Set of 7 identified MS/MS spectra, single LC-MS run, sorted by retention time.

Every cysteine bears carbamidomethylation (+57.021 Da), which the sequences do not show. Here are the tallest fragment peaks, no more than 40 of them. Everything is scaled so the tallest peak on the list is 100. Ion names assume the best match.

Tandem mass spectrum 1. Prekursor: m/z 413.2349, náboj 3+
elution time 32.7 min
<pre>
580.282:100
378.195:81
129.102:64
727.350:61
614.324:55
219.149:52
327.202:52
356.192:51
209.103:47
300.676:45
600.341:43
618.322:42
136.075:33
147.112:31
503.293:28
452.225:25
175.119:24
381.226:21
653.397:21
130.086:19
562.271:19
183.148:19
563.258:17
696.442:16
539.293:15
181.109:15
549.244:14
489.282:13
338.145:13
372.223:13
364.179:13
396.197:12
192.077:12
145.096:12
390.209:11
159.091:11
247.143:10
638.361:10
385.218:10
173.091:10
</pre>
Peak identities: y_1 (175.119), y_5 (503.293), y_6 (600.341), y_6²⁺ (300.676), b_3 (385.218), b_5 (539.293), b_6 (638.361)
Ranking:
  KQQPGVPGSLAR, fairly confident
Intensity explained: 15%
Bonds covered: 5 of 11
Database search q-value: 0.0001
Residues the ladder does not order: K1-Q3, P4-G5, G8-A11

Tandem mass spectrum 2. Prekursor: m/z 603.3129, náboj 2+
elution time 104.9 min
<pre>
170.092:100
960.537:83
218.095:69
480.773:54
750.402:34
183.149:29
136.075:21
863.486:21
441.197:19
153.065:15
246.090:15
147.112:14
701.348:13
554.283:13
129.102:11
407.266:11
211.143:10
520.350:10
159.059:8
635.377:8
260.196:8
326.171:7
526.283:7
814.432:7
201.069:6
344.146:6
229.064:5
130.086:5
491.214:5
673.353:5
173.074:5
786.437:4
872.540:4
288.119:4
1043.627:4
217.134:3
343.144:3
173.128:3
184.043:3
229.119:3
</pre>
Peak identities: y_1 (147.112), y_2 (260.196), y_3 (407.266), y_4 (520.350), y_5 (635.377), y_6 (750.402), y_7 (863.486), y_8 (960.537), y_8²⁺ (480.773), b_2 (246.090), b_3 (343.144), y_1-H2O (129.102), y_1-NH3 (130.086), b_2-NH3 (229.064), a_2 (218.095), PI-CO internal (183.149), PI internal (211.143), ID internal (229.119), PID internal (326.171), IDD internal (344.146), PIDD internal (441.197), DDLF internal (491.214), PIDDL internal (554.283), PIDDLF internal (701.348)
Ranking:
  NMPIDDLFLK, confident
Intensity explained: 70%
Bonds covered: 8 of 9
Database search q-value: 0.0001
Residues the ladder does not order: N1-M2

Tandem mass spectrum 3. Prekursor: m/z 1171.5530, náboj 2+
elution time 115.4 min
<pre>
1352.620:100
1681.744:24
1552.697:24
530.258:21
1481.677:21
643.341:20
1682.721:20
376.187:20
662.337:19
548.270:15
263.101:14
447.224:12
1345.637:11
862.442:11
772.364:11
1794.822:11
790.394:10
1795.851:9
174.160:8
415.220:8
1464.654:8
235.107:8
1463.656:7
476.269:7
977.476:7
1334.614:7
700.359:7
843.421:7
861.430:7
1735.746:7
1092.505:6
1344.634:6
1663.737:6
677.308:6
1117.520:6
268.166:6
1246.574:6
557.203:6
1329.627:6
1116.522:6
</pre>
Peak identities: y_4 (476.269), y_6 (662.337), y_8 (862.442), y_9 (977.476), y_10 (1092.505), y_12 (1352.620), y_13 (1481.677), y_14 (1552.697), y_15 (1681.744), y_16 (1794.822), b_2 (263.101), b_3 (376.187), b_4 (447.224), b_5 (548.270), b_7 (790.394), b_8 (861.430), y_12-H2O (1334.614), y_13-H2O (1463.656), y_13-NH3 (1464.654), y_15-H2O (1663.737), b_5-H2O (530.258), b_6-H2O (643.341), b_8-H2O (843.421), a_2 (235.107), ATLE internal (415.220)
Ranking:
  DFIATLEAEPYDDTVGETVEK, fairly confident
Intensity explained: 77%
Bonds covered: 13 of 20
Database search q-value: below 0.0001
Residues the ladder does not order: D1-F2, P10-Y11, T14-V15, G16-E17, T18-K21

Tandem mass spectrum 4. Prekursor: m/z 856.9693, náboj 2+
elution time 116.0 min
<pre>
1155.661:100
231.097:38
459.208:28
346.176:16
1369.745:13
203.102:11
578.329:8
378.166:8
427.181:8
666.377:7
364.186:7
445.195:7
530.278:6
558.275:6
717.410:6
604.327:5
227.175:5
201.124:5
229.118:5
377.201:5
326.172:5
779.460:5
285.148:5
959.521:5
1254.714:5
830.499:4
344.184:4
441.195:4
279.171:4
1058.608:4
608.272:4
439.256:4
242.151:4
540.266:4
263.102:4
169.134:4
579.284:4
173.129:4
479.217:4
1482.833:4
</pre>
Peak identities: y_3 (377.201), y_5 (604.327), y_6 (717.410), y_7 (830.499), y_9 (1058.608), y_10 (1155.661), y_10²⁺ (578.329), y_11 (1254.714), y_12 (1369.745), y_13 (1482.833), b_2 (231.097), b_3 (344.184), b_4 (459.208), b_5 (558.275), b_3-H2O (326.172), b_4-H2O (441.195), b_5-H2O (540.266), a_2 (203.102), a_5 (530.278), ID-CO internal (201.124), IL internal (227.175), ID internal (229.118), PVEI internal (439.256), PVEILN internal (666.377)
Ranking:
  TEIDVPVEILNITEK, confident
Intensity explained: 76%
Bonds covered: 9 of 14
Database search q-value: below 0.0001
Residues the ladder does not order: T1-E2, V7-E8, N11-I12, T13-K15

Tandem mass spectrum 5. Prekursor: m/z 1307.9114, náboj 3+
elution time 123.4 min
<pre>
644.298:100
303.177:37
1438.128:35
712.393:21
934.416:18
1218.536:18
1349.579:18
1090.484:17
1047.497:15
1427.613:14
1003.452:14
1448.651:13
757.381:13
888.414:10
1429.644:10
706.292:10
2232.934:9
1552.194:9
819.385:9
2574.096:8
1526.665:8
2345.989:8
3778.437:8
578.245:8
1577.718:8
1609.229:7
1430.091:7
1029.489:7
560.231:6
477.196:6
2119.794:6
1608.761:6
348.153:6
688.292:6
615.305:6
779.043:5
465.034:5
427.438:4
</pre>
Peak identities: y_2 (303.177), y_5 (644.298), y_6 (757.381), y_7 (888.414), y_8 (1003.452), y_9 (1090.484), y_10 (1218.536), y_11 (1349.579), y_12 (1448.651), y_27²⁺ (1438.128), y_29²⁺ (1552.194), b_3 (348.153), b_4 (477.196), b_5 (578.245), b_6 (706.292), b_7 (819.385), b_8 (934.416), b_9 (1047.497), b_5-H2O (560.231), b_6-H2O (688.292), b_9-H2O (1029.489)
Ranking:
  AFEETQIDIPGGGSHGGSSMSLWEVMQSDMIPEDQR, fairly confident
Intensity explained: 72%
Bonds covered: 16 of 35
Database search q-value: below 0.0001
Residues the ladder does not order: A1-E3, P10-E24, P32-D34, Q35-R36

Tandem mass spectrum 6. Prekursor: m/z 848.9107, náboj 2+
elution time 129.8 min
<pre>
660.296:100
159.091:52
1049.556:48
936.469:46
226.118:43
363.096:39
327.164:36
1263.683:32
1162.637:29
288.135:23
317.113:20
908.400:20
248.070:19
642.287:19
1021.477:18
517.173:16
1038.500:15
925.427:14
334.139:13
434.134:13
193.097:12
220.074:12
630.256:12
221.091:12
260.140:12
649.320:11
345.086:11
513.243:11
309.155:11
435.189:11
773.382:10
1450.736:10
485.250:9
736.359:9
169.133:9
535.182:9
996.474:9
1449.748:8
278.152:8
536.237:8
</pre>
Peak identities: y_2 (278.152), y_4 (536.237), y_5 (649.320), y_8 (936.469), y_9 (1049.556), y_10 (1162.637), y_11 (1263.683), y_13 (1449.748), b_2 (248.070), b_3 (363.096), b_4 (434.134), b_5 (535.182), b_3-H2O (345.086), b_5-H2O (517.173), b_6-H2O (630.256), a_2 (220.074)
Ranking:
  CSDATLLSSLLEEMK, confident
Intensity explained: 39%
Bonds covered: 9 of 14
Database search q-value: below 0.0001
Residues the ladder does not order: C1-S2, S8-L10, M14-K15

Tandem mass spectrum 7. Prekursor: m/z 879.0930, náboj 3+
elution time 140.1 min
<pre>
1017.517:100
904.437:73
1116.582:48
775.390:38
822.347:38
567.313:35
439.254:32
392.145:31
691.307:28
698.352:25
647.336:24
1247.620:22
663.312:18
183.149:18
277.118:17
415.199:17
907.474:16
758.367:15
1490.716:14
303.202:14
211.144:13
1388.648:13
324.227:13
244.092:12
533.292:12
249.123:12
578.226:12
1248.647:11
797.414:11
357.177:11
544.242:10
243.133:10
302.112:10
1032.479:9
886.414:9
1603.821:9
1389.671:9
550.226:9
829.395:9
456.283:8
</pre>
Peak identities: y_3 (303.202), y_5 (533.292), y_6 (647.336), y_7 (775.390), y_8 (904.437), y_9 (1017.517), y_10 (1116.582), y_11 (1247.620), y_13 (1490.716), y_14 (1603.821), y_16²⁺ (907.474), b_2 (277.118), b_3 (392.145), b_4 (578.226), b_5 (691.307), b_6 (822.347), b_8 (1032.479), b_11 (1388.648), y_7-NH3 (758.367), y_8-H2O (886.414), a_2 (249.123), a_4 (550.226), a_5 (663.312), PI-CO internal (183.149), PI internal (211.144), LE internal (243.133), DQ internal (244.092), DW internal (302.112), PIL internal (324.227), LDQ internal (357.177), DWL internal (415.199), PILD internal (439.254), EDWL internal (544.242), PILDQ internal (567.313), PILDQM internal (698.352)
Ranking:
  FEDWLMPILDQMVLEQNTEGVK, confident
Intensity explained: 94%
Bonds covered: 15 of 21
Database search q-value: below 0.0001
Residues the ladder does not order: F1-E2, P7-I8, D10-Q11, T18-E19, G20-K22

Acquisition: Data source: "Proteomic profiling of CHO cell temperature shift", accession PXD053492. In terms of species, the sample is from Cricetulus griseus. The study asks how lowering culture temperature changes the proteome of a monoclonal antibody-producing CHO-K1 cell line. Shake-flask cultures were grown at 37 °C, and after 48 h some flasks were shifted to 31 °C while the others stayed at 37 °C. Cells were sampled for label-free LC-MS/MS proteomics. Recorded for this sample: strain: CHO-K1 (monoclonal antibody producing); material: cells; medium: SFM-II; treatment: temperature shift to 31 °C. Enzyme used for proteolysis: trypsin. Fragmentation by HCD; spectra measured on Orbitrap Eclipse.